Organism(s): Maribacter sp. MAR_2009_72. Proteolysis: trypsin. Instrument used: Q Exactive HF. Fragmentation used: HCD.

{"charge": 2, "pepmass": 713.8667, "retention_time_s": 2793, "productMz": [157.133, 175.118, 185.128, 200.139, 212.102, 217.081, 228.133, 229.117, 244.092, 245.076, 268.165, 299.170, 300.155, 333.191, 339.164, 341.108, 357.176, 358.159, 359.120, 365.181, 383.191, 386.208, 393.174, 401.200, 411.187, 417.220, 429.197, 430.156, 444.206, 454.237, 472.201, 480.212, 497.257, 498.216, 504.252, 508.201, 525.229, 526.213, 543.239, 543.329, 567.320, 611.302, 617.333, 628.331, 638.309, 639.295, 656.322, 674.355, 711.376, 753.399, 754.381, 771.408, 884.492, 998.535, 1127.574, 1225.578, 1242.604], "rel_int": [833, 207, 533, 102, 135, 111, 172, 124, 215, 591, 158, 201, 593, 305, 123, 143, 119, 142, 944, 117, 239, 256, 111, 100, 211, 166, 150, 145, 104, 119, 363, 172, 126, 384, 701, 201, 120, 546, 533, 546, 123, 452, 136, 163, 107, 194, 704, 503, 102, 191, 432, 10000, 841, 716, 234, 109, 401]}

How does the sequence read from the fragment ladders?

Taking the precursor at m/z 713.8667 with its charge of 2+, we get a neutral mass of 1425.719 Da.

y series, C-terminal residue first, counted from water plus a proton (19.018):
y1 175.118: +156.100 = R
y3 417.220: +242.102 = tentatively N + Q, order unknown
y4 504.252: +87.032 = S
y5 617.333: +113.081 = L/I
y6 674.355: +57.022 = G
y7 771.408: +97.053 = P
y8 884.492: +113.084 = L/I
y9 998.535: +114.043 = N
y10 1127.574: +129.039 = E
y11 1242.604: +115.030 = D
End of the y ladder to MH+: 184.12 = tentatively A + L/I, order unknown

b-ion series, N-terminus onward, starting at 1.007 (a proton):
b2 185.128: +184.121 = tentatively A + L/I, order unknown
b3 300.155: +115.027 = D
b4 429.197: +129.042 = E
b5 543.239: +114.042 = N
b6 656.322: +113.083 = L/I

Combined: (184.121 Da)DENLPGLS(242.102 Da)R. These steps give only the mass of each gap. Leu and Ile weigh the same, so both are written L.

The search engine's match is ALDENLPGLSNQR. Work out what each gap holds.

AL weighs 184.121, for the gap of 184.121.
NQ weighs 242.102, for the gap of 242.102.
Calculated mass 1425.721 Da; observed 1425.719 Da.

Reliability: secure
Fragment matches: y7 at 771.408, int DEN at 359.120, y8 at 884.492, a2 at 157.133, y9 at 998.535, b6 at 656.322, y4 at 504.252, b3 at 300.155, int DE at 245.076, b5-NH3 at 526.213, b5 at 543.239, b2 at 185.128, y6 at 674.355, y7-NH3 at 754.381, y11 at 1242.604, int LDEN at 472.201, y7^2+ at 386.208, y10 at 1127.574, int EN at 244.092, b4-H2O at 411.187, y1 at 175.118, b6-NH3 at 639.295, y7-H2O at 753.399, int NL at 228.133, y3 at 417.220, a6 at 628.331, int LPG at 268.165, b4 at 429.197, int DEN-H2O at 341.108, int LDE at 358.159, y5 at 617.333, int LD at 229.117, int ENL-H2O at 339.164, b5-H2O at 525.229, int ENL at 357.176, int DE-CO at 217.081, y11-NH3 at 1225.578, b6-H2O at 638.309, int NL-CO at 200.139, a4 at 401.200